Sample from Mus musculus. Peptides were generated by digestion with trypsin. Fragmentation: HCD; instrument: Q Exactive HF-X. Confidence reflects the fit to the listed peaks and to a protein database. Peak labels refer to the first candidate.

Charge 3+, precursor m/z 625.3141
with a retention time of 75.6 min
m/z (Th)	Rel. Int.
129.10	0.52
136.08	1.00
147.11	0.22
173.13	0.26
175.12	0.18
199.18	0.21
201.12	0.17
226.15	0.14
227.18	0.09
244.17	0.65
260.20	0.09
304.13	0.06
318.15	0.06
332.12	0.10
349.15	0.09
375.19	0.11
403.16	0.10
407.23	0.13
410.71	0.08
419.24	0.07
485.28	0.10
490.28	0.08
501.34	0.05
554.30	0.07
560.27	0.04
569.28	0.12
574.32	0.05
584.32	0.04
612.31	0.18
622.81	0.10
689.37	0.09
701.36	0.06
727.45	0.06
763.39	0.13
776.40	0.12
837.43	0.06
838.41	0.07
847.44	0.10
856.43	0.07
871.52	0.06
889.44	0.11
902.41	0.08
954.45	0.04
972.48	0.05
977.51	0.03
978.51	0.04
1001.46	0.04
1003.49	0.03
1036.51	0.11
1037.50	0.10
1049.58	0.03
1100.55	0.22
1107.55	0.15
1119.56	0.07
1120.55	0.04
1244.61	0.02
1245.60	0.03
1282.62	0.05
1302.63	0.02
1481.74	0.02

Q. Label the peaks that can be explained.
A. y_1 = 147.11, y_2 = 244.17, y_3 = 407.23, y_4 = 554.30, y_7 = 889.44, y_8 = 1036.51, y_9 = 1107.55, y_10 = 1244.61, y_10(2+) = 622.81, y_13(2+) = 763.39, b_3 = 349.15, y_1-18 = 129.10, y_2-18 = 226.15, b_3-17 = 332.12, b_6-18 = 612.31, b_7-18(2+) = 375.19, b_8-18(2+) = 410.71, b_12-18 = 1302.63, GYP internal = 318.15, PALH internal = 419.24, immonium Y = 136.08

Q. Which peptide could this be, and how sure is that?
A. QGYPALHAFSTFFYPK
Match probability: 99%

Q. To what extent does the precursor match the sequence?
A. Referenced to the computed m/z of 625.3139, the error is +0.3 ppm.

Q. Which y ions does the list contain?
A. y1, y2, y3, y4, y7, y8, y9, y10 and y13.

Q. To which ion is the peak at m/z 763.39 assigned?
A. What appears at m/z 763.39 is y_13(2+), namely the last 13 residues (PALHAFSTFFYPK), charge 2+.

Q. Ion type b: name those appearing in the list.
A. b3.